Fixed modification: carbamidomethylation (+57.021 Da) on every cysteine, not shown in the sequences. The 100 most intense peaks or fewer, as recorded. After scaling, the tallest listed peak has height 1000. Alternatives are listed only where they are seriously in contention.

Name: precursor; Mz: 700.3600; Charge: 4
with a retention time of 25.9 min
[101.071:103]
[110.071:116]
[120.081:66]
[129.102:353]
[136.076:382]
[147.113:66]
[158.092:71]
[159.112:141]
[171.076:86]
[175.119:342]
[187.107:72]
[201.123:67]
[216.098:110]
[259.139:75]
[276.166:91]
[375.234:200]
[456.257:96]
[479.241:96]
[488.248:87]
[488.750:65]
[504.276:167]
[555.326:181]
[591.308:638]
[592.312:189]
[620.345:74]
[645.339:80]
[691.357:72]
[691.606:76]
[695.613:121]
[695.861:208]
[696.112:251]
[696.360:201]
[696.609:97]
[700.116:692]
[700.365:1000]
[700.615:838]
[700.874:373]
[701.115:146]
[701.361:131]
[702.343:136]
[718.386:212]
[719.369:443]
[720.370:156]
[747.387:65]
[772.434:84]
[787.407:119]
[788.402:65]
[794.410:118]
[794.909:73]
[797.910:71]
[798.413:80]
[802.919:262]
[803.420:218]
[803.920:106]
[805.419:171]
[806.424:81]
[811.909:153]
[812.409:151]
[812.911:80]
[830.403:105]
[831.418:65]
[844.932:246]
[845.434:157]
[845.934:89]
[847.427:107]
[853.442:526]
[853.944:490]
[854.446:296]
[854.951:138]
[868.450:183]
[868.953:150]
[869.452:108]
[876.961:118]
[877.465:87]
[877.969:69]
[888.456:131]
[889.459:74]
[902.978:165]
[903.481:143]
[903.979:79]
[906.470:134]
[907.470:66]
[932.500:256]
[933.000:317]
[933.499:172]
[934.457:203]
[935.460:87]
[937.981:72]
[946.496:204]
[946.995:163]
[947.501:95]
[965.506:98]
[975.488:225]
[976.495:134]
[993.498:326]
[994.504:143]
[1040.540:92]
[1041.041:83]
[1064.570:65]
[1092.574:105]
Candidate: (+43.01)-SGLRVYSTSVTGSREIKSQQSEVTR, 90%
PTMs: carbamylation on the N-terminus
Precursor error: -7.5 ppm
Organism: Homo sapiens
Observed mass: 2797.411 Da
Residues the ladder does not order: S1-T8, G12-K17
Peak assignments: 101.071 = imm(Q), 136.076 = imm(Y), 158.092 = y1-NH3, 159.112 = internal SV-CO, 175.119 = y1, 187.107 = internal SV, 201.123 = internal VT, 216.098 = internal SQ, 259.139 = y2-NH3, 276.166 = y2, 375.234 = y3, 504.276 = y4, 591.308 = y5, 592.312 = y5 isotope, 695.861 = prec-H2O++++, 696.112 = prec-NH3++++, 696.360 = prec-NH3++++ isotope, 696.609 = prec-NH3++++ 2nd isotope, 700.365 = prec++++, 700.615 = prec++++ isotope, 794.410 = y14-NH3++, 794.909 = y14-NH3++ isotope, 802.919 = y14++, 803.420 = y14++ isotope, 803.920 = y14++ 2nd isotope, 830.403 = y7-NH3, 844.932 = y15-NH3++, 845.434 = y15-NH3++ isotope, 845.934 = y15-NH3++ 2nd isotope, 847.427 = y7, 853.442 = y15++, 853.944 = y15++ isotope, 854.446 = y15++ 2nd isotope, 854.951 = y15++ 3rd isotope, 902.978 = y16++, 903.481 = y16++ isotope, 903.979 = y16++ 2nd isotope, 934.457 = y8, 935.460 = y8 isotope, 937.981 = y17-NH3++, 946.496 = y17++, 946.995 = y17++ isotope, 947.501 = y17++ 2nd isotope, 1040.540 = b19++, 1041.041 = b19++ isotope

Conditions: The material is from Homo sapiens. Supernatant of stimulated PBMCs, analysed by LC-MS/MS on a Q Exactive; technical injections a and b per donor. Sample details: material: PBMC supernatant (secretome). Proteins were cut into peptides with trypsin. The spectra were recorded with HCD fragmentation.